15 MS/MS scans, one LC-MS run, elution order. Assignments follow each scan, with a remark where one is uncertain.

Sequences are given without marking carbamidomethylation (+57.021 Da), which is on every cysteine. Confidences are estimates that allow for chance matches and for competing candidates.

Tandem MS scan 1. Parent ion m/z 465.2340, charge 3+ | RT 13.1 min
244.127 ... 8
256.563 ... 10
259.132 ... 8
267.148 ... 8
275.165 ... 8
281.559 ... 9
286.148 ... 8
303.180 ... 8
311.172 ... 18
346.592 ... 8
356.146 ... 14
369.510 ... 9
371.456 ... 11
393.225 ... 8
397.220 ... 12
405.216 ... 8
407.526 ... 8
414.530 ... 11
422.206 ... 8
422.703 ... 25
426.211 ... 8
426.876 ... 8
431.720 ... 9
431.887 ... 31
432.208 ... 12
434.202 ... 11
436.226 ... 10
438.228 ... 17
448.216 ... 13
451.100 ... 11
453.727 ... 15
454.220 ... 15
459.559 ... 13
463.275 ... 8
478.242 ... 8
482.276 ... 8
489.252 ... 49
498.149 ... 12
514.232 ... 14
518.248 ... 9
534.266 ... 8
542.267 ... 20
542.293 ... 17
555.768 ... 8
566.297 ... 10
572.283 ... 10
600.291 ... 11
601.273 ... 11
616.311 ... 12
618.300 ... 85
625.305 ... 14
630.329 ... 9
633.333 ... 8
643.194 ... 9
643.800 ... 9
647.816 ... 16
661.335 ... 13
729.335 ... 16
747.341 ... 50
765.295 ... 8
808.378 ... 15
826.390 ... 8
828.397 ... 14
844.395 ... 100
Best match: unidentified

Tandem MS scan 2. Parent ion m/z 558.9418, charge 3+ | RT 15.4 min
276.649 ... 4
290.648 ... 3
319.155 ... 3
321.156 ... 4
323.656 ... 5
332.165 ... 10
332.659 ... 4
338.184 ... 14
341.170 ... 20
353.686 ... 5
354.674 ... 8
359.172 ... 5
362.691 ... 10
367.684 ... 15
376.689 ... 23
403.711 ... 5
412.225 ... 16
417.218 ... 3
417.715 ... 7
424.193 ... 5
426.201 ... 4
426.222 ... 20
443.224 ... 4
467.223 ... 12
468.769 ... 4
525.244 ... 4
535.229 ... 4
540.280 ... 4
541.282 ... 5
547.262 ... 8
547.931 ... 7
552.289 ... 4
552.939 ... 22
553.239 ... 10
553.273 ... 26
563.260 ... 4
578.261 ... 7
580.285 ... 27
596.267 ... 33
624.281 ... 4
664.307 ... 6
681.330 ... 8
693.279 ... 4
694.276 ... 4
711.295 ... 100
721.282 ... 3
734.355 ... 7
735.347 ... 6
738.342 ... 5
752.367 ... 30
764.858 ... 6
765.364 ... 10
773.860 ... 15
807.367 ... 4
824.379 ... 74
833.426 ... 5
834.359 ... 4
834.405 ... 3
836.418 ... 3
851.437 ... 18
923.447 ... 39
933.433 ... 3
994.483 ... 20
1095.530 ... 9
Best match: no reliable match

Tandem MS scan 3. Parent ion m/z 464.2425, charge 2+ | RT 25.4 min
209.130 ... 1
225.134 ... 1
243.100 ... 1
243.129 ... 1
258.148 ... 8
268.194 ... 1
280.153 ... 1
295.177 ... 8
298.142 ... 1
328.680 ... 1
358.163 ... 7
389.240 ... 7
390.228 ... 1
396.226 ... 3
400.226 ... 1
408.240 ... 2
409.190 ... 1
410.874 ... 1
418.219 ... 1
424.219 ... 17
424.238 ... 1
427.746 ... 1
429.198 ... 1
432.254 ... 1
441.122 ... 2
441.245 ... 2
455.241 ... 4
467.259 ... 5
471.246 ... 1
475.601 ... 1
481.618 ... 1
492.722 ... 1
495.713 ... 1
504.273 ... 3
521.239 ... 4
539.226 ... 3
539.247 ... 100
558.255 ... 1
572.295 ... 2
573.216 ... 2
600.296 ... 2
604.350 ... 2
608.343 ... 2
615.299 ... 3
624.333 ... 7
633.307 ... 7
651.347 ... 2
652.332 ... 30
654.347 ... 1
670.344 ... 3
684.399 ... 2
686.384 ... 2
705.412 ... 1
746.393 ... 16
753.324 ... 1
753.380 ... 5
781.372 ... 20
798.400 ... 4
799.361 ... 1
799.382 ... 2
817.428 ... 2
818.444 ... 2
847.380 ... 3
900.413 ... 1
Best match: unidentified

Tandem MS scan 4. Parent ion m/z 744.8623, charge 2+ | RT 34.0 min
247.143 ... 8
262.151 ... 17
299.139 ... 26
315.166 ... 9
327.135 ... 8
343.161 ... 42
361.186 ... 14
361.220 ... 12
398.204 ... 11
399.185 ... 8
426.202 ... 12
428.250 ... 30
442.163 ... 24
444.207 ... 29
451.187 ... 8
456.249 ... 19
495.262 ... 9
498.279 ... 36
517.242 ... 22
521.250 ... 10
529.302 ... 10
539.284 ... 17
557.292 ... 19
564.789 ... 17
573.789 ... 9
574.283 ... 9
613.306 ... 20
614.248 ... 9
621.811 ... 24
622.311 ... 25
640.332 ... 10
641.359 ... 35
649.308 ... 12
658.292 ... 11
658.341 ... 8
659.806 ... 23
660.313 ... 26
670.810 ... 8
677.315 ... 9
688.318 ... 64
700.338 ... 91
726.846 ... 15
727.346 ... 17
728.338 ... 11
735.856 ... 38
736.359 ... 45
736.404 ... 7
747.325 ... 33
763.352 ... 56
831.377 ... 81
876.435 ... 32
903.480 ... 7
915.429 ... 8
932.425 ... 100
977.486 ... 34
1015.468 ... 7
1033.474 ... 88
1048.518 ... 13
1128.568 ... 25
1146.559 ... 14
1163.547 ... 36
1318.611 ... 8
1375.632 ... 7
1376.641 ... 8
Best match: no confident match

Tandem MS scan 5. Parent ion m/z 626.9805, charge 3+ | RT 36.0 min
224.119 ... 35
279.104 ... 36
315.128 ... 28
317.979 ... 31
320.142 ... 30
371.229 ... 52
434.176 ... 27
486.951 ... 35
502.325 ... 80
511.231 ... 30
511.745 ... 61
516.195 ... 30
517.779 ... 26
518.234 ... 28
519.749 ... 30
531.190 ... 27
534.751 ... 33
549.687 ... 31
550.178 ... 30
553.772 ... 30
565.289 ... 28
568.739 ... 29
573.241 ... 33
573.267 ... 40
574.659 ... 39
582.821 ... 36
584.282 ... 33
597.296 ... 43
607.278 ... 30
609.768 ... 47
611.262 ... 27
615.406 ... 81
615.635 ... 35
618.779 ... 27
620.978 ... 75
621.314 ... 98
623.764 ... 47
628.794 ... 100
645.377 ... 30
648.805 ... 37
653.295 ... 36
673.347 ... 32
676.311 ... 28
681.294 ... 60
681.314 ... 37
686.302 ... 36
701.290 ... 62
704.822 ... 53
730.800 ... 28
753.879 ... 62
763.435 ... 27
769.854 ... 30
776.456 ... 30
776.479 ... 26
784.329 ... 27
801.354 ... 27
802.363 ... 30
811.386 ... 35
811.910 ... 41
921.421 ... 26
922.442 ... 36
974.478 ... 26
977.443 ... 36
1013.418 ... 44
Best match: EKDYYEGQNHIIELK
Confidence in the match: tentative
Close rivals: none
Fragment assignments: 315.128 = int(EGQ), 371.229 = y3-H2O+, 434.176 = b7-H2O++, 502.325 = y4+, 517.779 = y9-NH3++, 615.406 = y5+, 620.978 = parent-H2O+++, 621.314 = parent-H2O+++ isotope, 623.764 = b10-H2O++, 681.294 = b5-H2O+, 753.879 = y12++, 801.354 = b13-H2O++, 811.386 = y13++, 1013.418 = b8+

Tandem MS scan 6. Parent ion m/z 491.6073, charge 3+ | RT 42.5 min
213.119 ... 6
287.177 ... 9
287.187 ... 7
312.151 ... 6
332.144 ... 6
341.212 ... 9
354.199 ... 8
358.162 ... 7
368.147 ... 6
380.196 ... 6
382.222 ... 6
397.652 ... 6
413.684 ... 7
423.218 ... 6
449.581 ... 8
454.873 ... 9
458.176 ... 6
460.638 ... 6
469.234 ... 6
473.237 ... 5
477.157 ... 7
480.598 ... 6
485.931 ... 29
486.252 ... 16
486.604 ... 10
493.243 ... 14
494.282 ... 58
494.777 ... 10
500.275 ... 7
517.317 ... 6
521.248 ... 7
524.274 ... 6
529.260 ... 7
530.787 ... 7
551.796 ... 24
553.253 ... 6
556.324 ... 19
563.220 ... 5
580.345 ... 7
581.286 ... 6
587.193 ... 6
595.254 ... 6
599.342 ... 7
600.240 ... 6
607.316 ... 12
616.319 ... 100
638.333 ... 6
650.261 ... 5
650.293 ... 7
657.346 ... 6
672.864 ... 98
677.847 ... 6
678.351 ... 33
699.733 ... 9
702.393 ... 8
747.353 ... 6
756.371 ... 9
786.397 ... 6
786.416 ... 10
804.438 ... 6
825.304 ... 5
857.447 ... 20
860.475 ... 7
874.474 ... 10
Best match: KLEDLATELERR
Confidence in the match: confident
Close rivals: none
Fragment assignments: 287.177 = y4++, 354.199 = b3-NH3+, 358.162 = int(LED), 469.234 = b4-NH3+, 485.931 = parent-NH3+++, 486.252 = b4+, 494.282 = y8++, 551.796 = y9++, 556.324 = y4-NH3+, 599.342 = b5+, 607.316 = y10-H2O++, 616.319 = y10++, 672.864 = y11++, 702.393 = y5+, 786.416 = y6-NH3+, 857.447 = y7-NH3+, 874.474 = y7+

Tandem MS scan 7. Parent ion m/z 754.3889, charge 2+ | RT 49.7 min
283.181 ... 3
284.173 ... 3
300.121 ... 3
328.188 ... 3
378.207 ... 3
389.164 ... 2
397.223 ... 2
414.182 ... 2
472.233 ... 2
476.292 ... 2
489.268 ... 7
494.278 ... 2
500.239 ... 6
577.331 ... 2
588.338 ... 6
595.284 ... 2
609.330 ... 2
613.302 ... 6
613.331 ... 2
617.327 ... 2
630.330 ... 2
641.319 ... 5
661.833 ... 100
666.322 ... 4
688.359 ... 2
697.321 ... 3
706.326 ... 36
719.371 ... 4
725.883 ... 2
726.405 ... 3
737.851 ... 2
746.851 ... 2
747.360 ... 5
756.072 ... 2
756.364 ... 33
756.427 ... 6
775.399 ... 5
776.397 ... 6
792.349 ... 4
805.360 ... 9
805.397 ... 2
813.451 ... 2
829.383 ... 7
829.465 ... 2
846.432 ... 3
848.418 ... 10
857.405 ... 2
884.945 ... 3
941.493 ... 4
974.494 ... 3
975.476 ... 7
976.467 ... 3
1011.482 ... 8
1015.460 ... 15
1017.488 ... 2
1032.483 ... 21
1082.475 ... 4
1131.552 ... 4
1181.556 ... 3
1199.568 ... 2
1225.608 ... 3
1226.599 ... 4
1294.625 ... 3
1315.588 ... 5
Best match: GKPPIWYAEFGSR
Confidence in the match: fairly confident
Close rivals: none
Fragment assignments: 283.181 = b3+, 397.223 = int(PIW), 476.292 = b5-NH3+, 494.278 = int(PPIW), 595.284 = y5+, 613.302 = y10++, 661.833 = y11++, 666.322 = y6+, 725.883 = y12++, 829.383 = y7+, 1015.460 = y8+, 1225.608 = y10+
Probable second peptide in the scan: ALESMQASLEAEAR, 2+, precursor 753.37. Ions: 688.359 = y6+, 775.399 = y7+, 846.432 = y8+, 974.494 = y9+

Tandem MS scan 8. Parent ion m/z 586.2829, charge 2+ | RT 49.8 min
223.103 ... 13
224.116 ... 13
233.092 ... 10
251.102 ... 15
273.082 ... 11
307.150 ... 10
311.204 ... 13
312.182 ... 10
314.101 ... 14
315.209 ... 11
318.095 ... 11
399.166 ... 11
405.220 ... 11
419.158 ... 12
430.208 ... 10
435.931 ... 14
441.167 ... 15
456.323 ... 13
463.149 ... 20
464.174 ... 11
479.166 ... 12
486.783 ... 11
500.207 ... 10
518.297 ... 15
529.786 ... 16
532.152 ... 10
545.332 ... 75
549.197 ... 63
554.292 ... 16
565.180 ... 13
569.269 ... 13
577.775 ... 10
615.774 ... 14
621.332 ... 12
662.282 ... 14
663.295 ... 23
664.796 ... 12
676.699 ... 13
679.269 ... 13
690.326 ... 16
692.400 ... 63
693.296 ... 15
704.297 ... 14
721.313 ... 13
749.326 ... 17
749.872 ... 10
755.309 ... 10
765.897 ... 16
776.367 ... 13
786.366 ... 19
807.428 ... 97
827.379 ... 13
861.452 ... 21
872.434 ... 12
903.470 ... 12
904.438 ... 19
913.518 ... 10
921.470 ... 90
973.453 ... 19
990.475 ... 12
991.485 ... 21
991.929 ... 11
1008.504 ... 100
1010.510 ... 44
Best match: YSNDFGDIIK
Confidence in the match: fairly confident
Close rivals: none
Fragment assignments: 233.092 = b2-H2O+, 251.102 = b2+, 463.149 = b4-NH3+, 545.332 = y5+, 577.775 = parent-NH3++, 692.400 = y6+, 807.428 = y7+, 904.438 = y8-NH3+, 921.470 = y8+, 991.485 = y9-NH3+, 1008.504 = y9+

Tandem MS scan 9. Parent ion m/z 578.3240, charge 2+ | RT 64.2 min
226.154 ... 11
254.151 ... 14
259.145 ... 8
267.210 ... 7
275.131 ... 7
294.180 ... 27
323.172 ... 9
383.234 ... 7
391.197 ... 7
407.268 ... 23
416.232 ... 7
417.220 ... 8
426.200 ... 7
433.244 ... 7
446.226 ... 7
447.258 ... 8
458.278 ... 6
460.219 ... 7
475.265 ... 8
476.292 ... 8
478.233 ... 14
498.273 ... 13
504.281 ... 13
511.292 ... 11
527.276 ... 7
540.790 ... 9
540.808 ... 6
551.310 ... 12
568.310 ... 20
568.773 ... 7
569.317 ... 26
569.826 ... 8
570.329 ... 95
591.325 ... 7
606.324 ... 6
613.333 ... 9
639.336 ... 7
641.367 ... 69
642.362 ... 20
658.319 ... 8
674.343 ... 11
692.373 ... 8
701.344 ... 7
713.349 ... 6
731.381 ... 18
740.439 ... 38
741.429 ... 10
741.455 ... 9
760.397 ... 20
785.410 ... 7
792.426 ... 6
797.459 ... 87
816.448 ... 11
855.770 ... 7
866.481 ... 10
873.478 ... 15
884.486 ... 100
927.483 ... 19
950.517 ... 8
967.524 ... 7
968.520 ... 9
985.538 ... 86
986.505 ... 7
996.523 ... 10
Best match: GLTSGVAYLFK
Confidence in the match: confident
Close rivals: none
Fragment assignments: 254.151 = b3-H2O+, 294.180 = y2+, 391.197 = int(GVAY), 407.268 = y3+, 447.258 = int(VAYL), 540.808 = y10-H2O++, 568.310 = b7-H2O+, 569.317 = parent-H2O++, 570.329 = y4+, 641.367 = y5+, 731.381 = b8-H2O+, 740.439 = y6+, 797.459 = y7+, 866.481 = y8-H2O+, 884.486 = y8+, 967.524 = y9-H2O+, 968.520 = y9-NH3+, 985.538 = y9+

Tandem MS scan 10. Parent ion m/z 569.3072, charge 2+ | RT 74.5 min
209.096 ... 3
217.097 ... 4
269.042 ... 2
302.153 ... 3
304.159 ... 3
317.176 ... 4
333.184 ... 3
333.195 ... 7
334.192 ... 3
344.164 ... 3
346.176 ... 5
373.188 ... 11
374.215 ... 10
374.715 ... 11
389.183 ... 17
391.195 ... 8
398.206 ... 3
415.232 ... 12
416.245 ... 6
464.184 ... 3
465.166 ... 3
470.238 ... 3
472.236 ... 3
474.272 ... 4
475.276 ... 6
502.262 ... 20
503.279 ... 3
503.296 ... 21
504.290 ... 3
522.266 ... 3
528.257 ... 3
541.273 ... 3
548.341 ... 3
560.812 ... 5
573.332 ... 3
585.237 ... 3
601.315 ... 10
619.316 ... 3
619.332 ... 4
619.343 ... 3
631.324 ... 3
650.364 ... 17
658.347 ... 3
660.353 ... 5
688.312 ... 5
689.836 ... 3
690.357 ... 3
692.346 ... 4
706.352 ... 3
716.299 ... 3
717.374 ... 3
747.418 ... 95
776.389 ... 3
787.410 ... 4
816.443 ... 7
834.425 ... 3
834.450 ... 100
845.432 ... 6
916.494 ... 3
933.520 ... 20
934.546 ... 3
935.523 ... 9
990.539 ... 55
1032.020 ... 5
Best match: FGVSPFGIWK
Confidence in the match: confident
Close rivals: none
Fragment assignments: 317.176 = y5-NH3++, 333.195 = y2+, 373.188 = b4-H2O+, 374.215 = y6++, 389.183 = int(SPFG), 391.195 = b4+, 415.232 = int(PFGI), 470.238 = b5-H2O+, 503.296 = y4+, 601.315 = int(PFGIW), 650.364 = y5+, 692.346 = b7+, 747.418 = y6+, 787.410 = b8-H2O+, 816.443 = y7-H2O+, 834.450 = y7+, 916.494 = y8-NH3+, 933.520 = y8+, 990.539 = y9+

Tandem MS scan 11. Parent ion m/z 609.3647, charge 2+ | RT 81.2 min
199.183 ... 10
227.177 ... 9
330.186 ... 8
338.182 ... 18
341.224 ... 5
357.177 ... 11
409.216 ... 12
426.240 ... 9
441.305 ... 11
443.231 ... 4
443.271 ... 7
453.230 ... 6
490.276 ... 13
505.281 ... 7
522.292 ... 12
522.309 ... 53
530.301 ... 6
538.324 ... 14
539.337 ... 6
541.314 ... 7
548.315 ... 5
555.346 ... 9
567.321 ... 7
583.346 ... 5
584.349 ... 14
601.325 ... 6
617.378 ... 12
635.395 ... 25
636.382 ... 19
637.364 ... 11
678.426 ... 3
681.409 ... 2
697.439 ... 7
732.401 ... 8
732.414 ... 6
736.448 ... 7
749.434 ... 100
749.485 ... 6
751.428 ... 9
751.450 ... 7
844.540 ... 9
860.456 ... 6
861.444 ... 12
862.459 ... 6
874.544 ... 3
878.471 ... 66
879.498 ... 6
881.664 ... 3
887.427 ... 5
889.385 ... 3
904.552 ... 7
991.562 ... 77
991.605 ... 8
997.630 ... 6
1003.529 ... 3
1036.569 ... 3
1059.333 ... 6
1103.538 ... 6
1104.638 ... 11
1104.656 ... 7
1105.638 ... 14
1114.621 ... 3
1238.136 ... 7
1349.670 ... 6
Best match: LLLENLLAYR
Confidence in the match: confident
Close rivals: none
Fragment assignments: 199.183 = a2+, 227.177 = b2+, 338.182 = y2+, 357.177 = int(LEN), 409.216 = y3+, 505.281 = y4-NH3+, 522.309 = y4+, 583.346 = b5+, 635.395 = y5+, 678.426 = b6-H2O+, 732.401 = y6-NH3+, 749.434 = y6+, 860.456 = y7-H2O+, 861.444 = y7-NH3+, 878.471 = y7+, 991.562 = y8+, 1104.638 = y9+, 1105.638 = y9+ isotope

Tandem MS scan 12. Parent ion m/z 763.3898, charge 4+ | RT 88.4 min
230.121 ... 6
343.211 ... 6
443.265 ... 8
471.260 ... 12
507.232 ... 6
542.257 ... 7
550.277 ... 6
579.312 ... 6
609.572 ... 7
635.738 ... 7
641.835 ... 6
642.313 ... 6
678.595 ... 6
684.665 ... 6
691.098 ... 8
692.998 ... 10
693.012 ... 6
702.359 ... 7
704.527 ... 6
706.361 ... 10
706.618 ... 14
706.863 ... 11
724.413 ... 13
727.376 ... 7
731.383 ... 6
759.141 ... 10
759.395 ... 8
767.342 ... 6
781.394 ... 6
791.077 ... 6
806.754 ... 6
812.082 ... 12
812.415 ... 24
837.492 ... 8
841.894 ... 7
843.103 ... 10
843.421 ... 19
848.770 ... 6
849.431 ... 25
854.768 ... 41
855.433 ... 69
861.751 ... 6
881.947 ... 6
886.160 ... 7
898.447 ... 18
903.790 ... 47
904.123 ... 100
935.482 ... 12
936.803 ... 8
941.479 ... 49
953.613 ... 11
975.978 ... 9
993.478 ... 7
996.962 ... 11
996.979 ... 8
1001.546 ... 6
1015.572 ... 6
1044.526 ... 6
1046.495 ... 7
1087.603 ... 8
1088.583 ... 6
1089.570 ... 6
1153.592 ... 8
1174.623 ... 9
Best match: unknown

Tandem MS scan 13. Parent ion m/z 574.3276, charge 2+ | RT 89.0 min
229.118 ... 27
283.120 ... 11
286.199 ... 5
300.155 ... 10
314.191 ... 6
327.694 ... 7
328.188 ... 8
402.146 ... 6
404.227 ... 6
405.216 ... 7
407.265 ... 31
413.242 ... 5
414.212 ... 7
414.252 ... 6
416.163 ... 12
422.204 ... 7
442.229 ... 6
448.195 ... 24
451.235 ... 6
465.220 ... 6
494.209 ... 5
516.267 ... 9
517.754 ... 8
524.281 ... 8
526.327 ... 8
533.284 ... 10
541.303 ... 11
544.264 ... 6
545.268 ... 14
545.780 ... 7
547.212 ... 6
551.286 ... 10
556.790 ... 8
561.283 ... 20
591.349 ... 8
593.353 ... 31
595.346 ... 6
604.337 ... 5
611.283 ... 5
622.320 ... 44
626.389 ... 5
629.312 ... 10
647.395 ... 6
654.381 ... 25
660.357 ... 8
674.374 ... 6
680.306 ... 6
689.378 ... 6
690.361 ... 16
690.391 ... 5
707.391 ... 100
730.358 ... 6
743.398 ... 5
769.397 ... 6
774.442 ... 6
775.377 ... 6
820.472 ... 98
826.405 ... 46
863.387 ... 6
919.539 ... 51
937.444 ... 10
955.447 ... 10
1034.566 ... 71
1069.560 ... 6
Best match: LDVINWFLK
Confidence in the match: confident
Close rivals: none
Fragment assignments: 229.118 = b2+, 328.188 = b3+, 407.265 = y3+, 414.212 = int(INW), 442.229 = int(DVIN), 448.195 = int(NWF), 561.283 = int(INWF), 690.361 = y5-NH3+, 707.391 = y5+, 820.472 = y6+, 919.539 = y7+, 1034.566 = y8+

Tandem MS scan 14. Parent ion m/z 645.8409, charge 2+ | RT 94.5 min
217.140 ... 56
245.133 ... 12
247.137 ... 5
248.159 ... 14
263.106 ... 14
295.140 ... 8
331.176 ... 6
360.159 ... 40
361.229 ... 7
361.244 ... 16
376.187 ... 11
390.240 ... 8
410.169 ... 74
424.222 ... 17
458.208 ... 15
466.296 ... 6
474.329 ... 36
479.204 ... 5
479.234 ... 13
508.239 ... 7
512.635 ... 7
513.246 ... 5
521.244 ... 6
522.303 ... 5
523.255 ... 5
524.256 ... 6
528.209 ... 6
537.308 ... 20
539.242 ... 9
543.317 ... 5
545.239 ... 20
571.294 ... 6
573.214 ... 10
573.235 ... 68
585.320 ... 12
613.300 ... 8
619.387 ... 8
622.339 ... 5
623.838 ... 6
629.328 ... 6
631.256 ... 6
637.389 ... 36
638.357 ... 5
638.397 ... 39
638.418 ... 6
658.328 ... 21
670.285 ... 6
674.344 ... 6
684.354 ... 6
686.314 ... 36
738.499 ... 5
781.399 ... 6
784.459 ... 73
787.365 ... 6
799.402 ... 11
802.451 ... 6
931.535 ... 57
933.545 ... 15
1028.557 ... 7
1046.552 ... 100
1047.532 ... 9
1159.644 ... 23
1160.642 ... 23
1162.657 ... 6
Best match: MLDFFYILTK
Confidence in the match: confident
Close rivals: none
Fragment assignments: 217.140 = a2+, 245.133 = b2+, 248.159 = y2+, 360.159 = b3+, 361.244 = y3+, 376.187 = int(LDF), 390.240 = int(YIL), 410.169 = int(DFF), 424.222 = int(FYI), 458.208 = int(FFY), 474.329 = y4+, 523.255 = int(LDFF), 537.308 = int(FYIL), 571.294 = int(FFYI), 573.235 = int(DFFY), 619.387 = y5-H2O+, 637.389 = y5+, 784.459 = y6+, 931.535 = y7+, 1028.557 = y8-H2O+, 1046.552 = y8+, 1159.644 = y9+, 1160.642 = y9+ isotope

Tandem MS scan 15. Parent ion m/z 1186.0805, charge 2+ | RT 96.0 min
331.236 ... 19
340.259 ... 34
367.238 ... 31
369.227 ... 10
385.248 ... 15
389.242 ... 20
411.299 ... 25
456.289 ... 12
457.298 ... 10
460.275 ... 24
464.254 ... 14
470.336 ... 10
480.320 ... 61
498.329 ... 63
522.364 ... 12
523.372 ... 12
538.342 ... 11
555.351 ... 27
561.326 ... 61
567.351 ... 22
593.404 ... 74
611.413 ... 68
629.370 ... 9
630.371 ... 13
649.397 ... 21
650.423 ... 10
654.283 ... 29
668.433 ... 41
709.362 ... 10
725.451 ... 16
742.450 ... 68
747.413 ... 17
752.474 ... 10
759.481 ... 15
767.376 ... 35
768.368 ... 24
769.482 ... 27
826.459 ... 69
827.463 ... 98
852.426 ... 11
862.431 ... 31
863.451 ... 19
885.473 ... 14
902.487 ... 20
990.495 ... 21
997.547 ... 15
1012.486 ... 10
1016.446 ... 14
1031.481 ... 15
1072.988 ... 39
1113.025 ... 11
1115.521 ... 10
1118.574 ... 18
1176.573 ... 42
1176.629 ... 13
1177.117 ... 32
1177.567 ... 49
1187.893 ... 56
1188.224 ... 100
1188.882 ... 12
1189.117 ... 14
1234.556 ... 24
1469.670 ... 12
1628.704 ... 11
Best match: IIIASIMCSFDEQDWTELAK as its M+1 isotope
Confidence in the match: fairly confident
Close rivals: none
Fragment assignments: 331.236 = y3+, 340.259 = b3+, 385.248 = int(IIAS), 411.299 = b4+, 460.275 = y4+, 470.336 = a5+, 480.320 = b5-H2O+, 498.329 = b5+, 561.326 = y5+, 593.404 = b6-H2O+, 611.413 = b6+, 742.450 = b7+, 747.413 = y6+, 862.431 = y7+, 902.487 = b8+, 990.495 = y8+, 1118.574 = b10-H2O+, 1176.573 = parent-H2O++, 1234.556 = y10+, 1628.704 = y13+
Probable second peptide in the scan: VALITGITGQDGSYLTEFLLEK, 2+, precursor 1184.64. Ions: 389.242 = y3+, 555.351 = b6+, 649.397 = y5+, 668.433 = b7+, 769.482 = b8+

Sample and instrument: Organism: Adineta vaga. Experimental condition: material: whole animal soluble protein extract. The digestion used trypsin. The data come from timsTOF Pro.